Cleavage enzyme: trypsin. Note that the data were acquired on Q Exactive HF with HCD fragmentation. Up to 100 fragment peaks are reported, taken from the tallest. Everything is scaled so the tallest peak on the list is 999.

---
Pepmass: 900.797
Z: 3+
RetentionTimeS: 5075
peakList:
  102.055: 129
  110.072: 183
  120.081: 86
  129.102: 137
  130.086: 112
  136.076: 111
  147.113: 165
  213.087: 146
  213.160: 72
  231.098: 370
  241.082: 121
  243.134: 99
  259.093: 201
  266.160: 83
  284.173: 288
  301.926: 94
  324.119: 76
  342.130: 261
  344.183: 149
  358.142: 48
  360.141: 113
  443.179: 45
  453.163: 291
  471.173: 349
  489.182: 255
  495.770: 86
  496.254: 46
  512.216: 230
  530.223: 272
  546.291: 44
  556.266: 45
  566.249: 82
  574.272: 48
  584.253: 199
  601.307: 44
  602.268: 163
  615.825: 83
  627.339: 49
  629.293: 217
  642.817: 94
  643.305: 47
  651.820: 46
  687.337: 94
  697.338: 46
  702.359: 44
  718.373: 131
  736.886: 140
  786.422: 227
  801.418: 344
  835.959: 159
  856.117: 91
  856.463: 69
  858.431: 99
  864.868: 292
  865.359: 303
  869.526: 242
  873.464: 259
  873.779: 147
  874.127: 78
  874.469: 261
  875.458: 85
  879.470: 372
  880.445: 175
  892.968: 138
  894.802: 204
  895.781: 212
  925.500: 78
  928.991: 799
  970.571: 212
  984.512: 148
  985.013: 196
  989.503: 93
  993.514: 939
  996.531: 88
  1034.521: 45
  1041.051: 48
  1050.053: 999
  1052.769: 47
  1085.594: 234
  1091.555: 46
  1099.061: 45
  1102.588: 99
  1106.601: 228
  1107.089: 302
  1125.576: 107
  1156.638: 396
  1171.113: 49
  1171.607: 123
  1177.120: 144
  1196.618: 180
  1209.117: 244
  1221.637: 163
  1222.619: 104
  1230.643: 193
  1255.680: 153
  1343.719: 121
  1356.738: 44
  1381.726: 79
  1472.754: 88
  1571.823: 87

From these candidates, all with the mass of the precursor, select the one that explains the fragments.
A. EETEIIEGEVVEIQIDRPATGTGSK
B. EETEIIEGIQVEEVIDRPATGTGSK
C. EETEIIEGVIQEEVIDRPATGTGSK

A - EETEIIEGEVVEIQIDRPATGTGSK.

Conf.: confident, 99%
Assignments:
y20^2: 1050.053
y19^2: 993.514
y18^2: 928.991
a2: 231.098
b4-H2O: 471.173
b3-H2O: 342.130
y9: 874.469
b4: 489.182
y21^2: 1106.601
y15^2: 786.422
b2: 259.093
b5-H2O: 584.253
y19-H2O^2 M+1: 985.013
y12: 1230.643
y1: 147.113
y23^2: 1221.637
b5: 602.268
y16^2: 835.959
int(TEI): 344.183
y19-H2O^2: 984.512
y14^2: 736.886
y1-H2O: 129.102
y8: 718.373
a1: 102.055
y22^2 M+1: 1171.607
b2-H2O: 241.082
y13: 1343.719
b3: 360.141
y1-NH3: 130.086
int(EI): 243.134
y11: 1102.588
y10: 989.503
y14: 1472.754
y15: 1571.823
y12^2: 615.825
y9-H2O: 856.463
y22^2: 1171.113
y20-H2O^2: 1041.051
a5: 574.272
b6-H2O: 697.338